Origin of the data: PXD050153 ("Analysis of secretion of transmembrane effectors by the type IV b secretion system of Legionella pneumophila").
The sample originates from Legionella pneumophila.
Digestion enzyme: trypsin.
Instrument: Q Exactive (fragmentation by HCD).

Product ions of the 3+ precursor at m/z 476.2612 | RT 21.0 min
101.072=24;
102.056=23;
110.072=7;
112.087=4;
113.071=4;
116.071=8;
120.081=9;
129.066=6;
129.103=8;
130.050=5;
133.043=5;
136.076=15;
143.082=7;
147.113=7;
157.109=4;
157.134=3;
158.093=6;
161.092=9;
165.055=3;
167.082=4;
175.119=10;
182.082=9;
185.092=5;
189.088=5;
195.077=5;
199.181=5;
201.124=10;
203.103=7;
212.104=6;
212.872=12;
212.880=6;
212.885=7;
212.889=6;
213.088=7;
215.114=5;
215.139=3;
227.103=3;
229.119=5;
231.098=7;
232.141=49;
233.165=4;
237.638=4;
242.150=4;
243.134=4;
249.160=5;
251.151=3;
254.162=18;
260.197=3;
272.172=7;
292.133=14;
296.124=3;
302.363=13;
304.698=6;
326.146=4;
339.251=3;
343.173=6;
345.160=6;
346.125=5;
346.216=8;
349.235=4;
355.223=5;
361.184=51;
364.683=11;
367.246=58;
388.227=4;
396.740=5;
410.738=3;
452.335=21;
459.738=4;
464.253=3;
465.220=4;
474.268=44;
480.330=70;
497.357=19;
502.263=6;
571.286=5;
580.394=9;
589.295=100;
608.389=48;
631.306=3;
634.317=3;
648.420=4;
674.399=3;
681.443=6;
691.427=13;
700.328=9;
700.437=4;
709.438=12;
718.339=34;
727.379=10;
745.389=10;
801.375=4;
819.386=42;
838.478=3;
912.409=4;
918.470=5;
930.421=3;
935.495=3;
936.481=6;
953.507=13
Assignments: y_1 (175.119); y_2 (232.141); y_3 (361.184); y_4 (474.268); y_4++ (237.638); y_5 (589.295); y_6 (718.339); y_7 (819.386); b_2 (254.162); b_3 (367.246); b_4 (480.330); b_5 (608.389); b_5++ (304.698); b_6 (709.438); b_6++ (355.223); b_7 (838.478); b_8 (953.507); y_1-H2O (157.109); y_1-NH3 (158.093); y_2-NH3 (215.114); y_3-H2O (343.173); y_5-H2O (571.286); y_6-H2O (700.328); y_7-H2O (801.375); y_8-NH3 (930.421); y_8-H2O++ (465.220); b_3-H2O (349.235); b_6-H2O (691.427); b_6-H2O++ (346.216); b_7-H2O++ (410.738); b_8-H2O (935.495); b_8-NH3 (936.481); a_3 (339.251); a_4 (452.335); a_5 (580.394); a_6 (681.443); int(DL-CO) (201.124); int(TE-CO) (203.103); int(TE-H2O) (213.088); int(LE-CO) (215.139); int(DL) (229.119); int(TE) (231.098); int(LQ) (242.150); int(LE) (243.134); int(TED) (346.125); immonium Q (101.072); immonium E (102.056); immonium R-NH3 (112.087)
Assignment: RPLLQTEDLEGR
Confidence: 0.99
Mods: none | Formula: C60H103N19O21 | Monoisotopic mass: 1425.7576 Da | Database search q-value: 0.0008 | Protein match: Shikimate kinase (aroK, Q5ZX01) | Protein positions: 122-133 | Residues the ladder does not order: R1-P2